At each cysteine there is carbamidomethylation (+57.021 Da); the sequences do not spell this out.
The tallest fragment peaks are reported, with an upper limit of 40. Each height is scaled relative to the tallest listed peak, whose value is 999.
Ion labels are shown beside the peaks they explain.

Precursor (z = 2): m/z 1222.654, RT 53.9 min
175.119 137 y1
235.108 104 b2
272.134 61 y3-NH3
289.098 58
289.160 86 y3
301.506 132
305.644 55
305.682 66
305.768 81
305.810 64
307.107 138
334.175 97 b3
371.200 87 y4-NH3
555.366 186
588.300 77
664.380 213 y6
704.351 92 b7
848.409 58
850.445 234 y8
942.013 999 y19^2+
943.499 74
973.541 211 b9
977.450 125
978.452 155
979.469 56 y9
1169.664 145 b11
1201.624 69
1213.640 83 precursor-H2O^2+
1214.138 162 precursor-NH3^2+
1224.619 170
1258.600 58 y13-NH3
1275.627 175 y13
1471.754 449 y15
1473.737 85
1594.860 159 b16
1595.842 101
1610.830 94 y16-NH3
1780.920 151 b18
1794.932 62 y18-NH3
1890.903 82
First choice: AYVLDAALRPVPAGAEGELYVGGR
How sure: probable, 90%
Modified residues: none; Formula: C110H174N30O33; Matched intensity: 69%; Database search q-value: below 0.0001

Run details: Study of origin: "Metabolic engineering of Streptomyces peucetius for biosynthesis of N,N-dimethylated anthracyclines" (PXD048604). The sample is from Streptomyces peucetius subsp. caesius. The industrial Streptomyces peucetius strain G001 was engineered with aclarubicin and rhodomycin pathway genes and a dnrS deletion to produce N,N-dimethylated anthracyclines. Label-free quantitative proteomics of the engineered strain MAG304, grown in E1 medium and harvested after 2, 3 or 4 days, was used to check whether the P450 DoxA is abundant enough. Enzyme: trypsin. The measurements used Q Exactive HF as the mass spectrometer and HCD for fragmentation.